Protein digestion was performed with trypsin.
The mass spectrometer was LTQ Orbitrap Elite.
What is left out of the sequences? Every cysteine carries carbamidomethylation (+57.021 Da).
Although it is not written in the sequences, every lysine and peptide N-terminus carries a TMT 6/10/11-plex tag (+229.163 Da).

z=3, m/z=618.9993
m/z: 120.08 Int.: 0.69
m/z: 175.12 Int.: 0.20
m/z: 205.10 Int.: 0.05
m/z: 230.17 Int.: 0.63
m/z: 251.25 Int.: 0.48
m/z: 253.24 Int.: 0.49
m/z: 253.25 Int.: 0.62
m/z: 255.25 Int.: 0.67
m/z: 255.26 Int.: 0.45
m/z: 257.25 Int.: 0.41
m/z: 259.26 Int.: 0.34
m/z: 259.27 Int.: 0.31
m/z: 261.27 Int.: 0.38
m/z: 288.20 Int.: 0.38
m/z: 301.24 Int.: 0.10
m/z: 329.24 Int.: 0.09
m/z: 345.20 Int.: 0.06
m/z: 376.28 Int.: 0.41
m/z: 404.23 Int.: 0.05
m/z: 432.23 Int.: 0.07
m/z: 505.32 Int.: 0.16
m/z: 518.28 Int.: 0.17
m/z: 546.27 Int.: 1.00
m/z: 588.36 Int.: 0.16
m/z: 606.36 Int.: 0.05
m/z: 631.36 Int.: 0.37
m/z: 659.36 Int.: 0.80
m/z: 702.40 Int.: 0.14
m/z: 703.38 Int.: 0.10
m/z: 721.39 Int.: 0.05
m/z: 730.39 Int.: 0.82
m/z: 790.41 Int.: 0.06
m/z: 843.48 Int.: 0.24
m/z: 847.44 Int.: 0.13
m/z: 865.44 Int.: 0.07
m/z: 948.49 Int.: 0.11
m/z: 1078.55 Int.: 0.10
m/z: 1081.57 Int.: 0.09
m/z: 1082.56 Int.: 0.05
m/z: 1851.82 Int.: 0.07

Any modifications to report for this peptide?
None to report.

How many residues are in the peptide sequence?
13 residues in total.

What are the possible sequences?
DSNLALFGSDTEK, probability 99%

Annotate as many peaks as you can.
546.27,b3
730.39,b5
659.36,b4
120.08,imm. F
230.17,tag ion
376.28,y1
631.36,a4
843.48,b6
518.28,a3
588.36,y3-H2O
505.32,y2
702.40,a5
847.44,y6-H2O
703.38,y4-H2O
865.44,y6
432.23,b2
790.41,y5-H2O
345.20,b1
205.10,int. FG
404.23,a2
721.39,y4
606.36,y3

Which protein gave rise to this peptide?
Actin-modulator (MGAL_10B052904, A0A8B6HHG6), residues 13 to 25.

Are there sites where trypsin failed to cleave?
Missed sites: 0.

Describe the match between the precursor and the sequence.
The error is -0.9 ppm relative to the theoretical m/z of 618.9998.